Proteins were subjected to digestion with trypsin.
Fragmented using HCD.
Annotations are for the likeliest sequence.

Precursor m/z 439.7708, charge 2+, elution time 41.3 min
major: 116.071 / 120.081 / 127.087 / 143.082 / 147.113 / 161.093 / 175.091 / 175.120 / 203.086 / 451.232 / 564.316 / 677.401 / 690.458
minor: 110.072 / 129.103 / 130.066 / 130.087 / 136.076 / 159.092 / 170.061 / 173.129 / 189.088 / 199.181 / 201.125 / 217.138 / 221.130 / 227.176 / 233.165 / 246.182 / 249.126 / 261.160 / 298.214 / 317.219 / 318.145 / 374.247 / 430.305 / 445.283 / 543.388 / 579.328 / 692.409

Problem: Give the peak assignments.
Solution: 147.113 is y1 +K | 246.182 is y2 +V | 317.219 is y3 +A | 430.305 is y4 +L | 543.388 is y5 +L | 690.458 is y6 +F | 189.088 is b2 +ST | 129.103 is y1-H2O | 130.087 is y1-NH3 | 318.145 is b3-H2O | 161.093 is a2 | 298.214 is int LLA | 374.247 is int FLL | 445.283 is int FLLA | 120.081 is imm. F

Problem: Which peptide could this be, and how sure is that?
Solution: STFLLAVK - 99%

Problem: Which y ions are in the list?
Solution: y1, y2, y3, y4, y5 and y6.

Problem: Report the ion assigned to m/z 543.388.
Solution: That's y5 at m/z 543.388, in other words the last 5 residues (LLAVK), charge 1+.

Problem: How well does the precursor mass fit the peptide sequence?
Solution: Taking 439.7709 as the calculated m/z, the error equals -0.3 ppm.

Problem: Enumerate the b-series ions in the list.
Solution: b2.